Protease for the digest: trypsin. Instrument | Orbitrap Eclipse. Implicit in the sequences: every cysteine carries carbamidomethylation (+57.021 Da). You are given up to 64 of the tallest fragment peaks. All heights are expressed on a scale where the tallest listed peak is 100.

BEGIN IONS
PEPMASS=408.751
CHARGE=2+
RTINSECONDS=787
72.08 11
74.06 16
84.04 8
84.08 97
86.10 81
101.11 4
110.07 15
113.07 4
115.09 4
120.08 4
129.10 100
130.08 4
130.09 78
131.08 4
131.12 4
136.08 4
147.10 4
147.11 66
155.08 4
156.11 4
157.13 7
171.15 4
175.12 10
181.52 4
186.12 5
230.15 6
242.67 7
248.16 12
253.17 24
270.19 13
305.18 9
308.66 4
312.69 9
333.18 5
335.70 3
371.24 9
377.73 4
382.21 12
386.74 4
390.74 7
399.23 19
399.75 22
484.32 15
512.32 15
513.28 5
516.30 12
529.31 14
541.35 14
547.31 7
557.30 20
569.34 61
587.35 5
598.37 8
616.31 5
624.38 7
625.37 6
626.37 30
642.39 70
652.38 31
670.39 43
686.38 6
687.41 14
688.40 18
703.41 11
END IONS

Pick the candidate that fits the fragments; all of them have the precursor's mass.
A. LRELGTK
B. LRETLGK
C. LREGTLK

Pick A, LRELGTK. For the b and y ions, the match counts are 11 for A, 7 for B and 8 for C.

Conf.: 0.99
Fragment matches: {"y1-H2O": 129.10, "imm(K-NH3)": 84.08, "imm(L/I)": 86.10, "y1-NH3": 130.09, "a6": 642.39, "y1": 147.11, "b5": 569.34, "b6": 670.39, "b6-H2O": 652.38, "b2-NH3": 253.17, "precursor-H2O^2+": 399.75, "b3": 399.23, "imm(T)": 74.06, "a4": 484.32, "b4": 512.32, "a5": 541.35, "b2": 270.19, "b3-NH3": 382.21, "y2": 248.16, "y6": 703.41, "y3": 305.18, "a3": 371.24, "imm(E-H2O)": 84.04, "y5": 547.31, "y6-NH3": 686.38, "y2-H2O": 230.15, "imm(K)": 101.11, "b6^2+": 335.70}